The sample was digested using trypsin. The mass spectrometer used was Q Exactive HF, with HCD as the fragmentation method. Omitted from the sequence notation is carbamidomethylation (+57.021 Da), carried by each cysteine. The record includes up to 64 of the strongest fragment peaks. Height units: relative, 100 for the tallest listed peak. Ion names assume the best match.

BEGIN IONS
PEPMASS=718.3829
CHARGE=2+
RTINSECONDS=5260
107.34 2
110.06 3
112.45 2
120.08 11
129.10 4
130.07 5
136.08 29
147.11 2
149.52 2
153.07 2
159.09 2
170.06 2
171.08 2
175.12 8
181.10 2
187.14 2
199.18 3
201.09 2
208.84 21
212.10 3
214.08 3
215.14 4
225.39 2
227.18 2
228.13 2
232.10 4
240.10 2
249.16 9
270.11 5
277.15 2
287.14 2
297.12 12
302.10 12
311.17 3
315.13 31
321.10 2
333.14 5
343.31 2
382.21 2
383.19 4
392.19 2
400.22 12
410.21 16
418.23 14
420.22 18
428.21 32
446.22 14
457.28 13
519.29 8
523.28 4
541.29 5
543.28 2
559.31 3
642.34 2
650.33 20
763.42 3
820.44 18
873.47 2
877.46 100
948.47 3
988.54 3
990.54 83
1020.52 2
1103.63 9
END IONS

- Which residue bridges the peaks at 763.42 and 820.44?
  Spacing 57.02 -> glycine (G), residue mass 57.02.

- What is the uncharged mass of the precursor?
  M = (m/z − 1.00728) × 2 = 1434.751 Da.

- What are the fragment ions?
  877.46 y9
990.54 y10
428.21 b5-H2O
315.13 b4-H2O
650.33 y6
820.44 y8
420.22 y4
418.23 a5
446.22 b5
1103.63 y11
519.29 y5
175.12 y1
333.14 b4
215.14 internal-TI
232.10 b3
763.42 y7
559.31 b6
214.08 b3-H2O
199.18 internal-IL-CO
228.13 internal-LGG
382.21 y7^2+
227.18 internal-IL
187.14 internal-TI-CO

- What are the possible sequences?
  1) SGSTILGGIMVGTSR	firm

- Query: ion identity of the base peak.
  The peak at m/z 877.46 is y9: the last 9 residues (GGIMVGTSR), charge 1+.

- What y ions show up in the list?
  y1, y4, y5, y6, y7, y8, y9, y10 and y11.

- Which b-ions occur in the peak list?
  b3, b4, b5 and b6.

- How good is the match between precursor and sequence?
  By calculation the m/z is 718.3823, which means an error of +0.8 ppm.